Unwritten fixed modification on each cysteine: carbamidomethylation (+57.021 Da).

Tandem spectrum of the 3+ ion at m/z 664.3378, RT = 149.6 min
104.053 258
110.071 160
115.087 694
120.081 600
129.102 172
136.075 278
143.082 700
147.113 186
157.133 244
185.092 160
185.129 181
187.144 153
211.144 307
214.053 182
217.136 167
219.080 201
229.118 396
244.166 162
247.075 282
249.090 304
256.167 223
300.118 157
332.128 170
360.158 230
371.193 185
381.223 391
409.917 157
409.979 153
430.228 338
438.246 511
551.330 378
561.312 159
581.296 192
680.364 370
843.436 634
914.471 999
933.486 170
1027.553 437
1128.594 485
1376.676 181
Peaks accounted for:
immonium M: 104.053
immonium H: 110.071
a2: 115.087
y1-H2O: 129.102
immonium Y: 136.075
b2: 143.082
y1: 147.113
int(AL-CO): 157.133
int(AL): 185.129
int(DM-CO): 219.080
int(LD): 229.118
int(DM): 247.075
int(TM[Oxidation]): 249.090
b3: 256.167
int(LDM): 360.158
b4: 371.193
y3: 381.223
y4: 438.246
y5: 551.330
y7: 843.436
y8: 914.471
y9: 1027.553
y10: 1128.594
y12: 1376.676
Putative IDs:
1) AALDMLTM[Oxidation]TLAYELGPHK, 75%
2) AALDM[Oxidation]LTMTLAYELGPHK, 25%
Precursor neutral mass: 1989.992 Da

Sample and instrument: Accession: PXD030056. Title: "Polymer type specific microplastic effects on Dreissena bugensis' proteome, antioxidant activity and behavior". Sample: Dreissena rostriformis bugensis. Sample conditions: material: digestive gland. Peptides were produced with trypsin as the protease. Instrument = Q Exactive HF-X.